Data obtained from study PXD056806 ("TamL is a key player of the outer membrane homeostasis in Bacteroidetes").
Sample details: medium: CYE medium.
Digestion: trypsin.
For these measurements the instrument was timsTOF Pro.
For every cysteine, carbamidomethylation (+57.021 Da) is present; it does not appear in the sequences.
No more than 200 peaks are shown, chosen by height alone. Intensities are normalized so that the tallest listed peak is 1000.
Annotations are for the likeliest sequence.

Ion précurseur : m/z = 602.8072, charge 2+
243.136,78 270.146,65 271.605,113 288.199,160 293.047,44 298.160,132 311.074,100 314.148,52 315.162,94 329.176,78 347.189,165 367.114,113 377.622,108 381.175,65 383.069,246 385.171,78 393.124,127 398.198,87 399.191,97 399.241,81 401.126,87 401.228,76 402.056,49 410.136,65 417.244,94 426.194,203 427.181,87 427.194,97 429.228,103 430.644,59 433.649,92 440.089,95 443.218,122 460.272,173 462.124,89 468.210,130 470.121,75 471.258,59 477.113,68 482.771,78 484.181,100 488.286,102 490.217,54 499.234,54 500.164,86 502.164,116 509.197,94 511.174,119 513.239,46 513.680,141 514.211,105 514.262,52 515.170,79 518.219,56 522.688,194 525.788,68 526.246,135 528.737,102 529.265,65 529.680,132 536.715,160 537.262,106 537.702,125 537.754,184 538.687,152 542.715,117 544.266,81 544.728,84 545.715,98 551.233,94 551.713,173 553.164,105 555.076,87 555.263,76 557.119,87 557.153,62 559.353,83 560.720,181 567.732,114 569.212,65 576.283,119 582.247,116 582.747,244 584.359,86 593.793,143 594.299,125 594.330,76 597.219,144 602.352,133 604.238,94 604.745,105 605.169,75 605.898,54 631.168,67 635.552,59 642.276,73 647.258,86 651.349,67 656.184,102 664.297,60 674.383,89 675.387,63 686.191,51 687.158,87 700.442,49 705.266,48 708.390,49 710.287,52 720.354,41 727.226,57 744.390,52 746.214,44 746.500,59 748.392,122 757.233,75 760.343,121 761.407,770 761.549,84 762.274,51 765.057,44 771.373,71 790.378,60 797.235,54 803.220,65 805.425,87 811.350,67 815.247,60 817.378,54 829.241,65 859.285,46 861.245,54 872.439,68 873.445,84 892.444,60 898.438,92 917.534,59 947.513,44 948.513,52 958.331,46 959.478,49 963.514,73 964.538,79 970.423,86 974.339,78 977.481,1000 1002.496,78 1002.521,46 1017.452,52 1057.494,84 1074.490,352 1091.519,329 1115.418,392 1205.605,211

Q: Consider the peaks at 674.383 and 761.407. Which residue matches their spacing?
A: gap=87.024; residue=serine (S); residue mass=87.032

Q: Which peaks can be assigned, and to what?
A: 347.189: y3 +EAK; 460.272: y4 +L; 559.353: y5 +V; 674.383: y6 +D; 761.407: y7 +S; 977.481: y9 +SE; 1091.519: y10 +N; 315.162: b3 +LNS; 329.176: y3-H2O; 744.390: y7-NH3; 872.439: y8-H2O; 959.478: y9-H2O; 1074.490: y10-NH3; 537.262: y10-H2O 2+; 537.754: y10-NH3 2+; 426.194: b4-H2O; 427.181: b4-NH3; 513.239: b5-H2O; 514.211: b5-NH3; 970.423: b9-NH3; 593.793: p-H2O 2+; 427.194: b4-H2O isotope; 594.299: p-H2O 2+ isotope; 675.387: y6 isotope

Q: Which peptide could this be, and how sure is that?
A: LNSESDVLEAK [almost certain, 99%]

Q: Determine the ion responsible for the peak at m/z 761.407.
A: m/z 761.407 is labelled y7, which refers to the last 7 residues (SDVLEAK), charge 1+.

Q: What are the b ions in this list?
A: b3.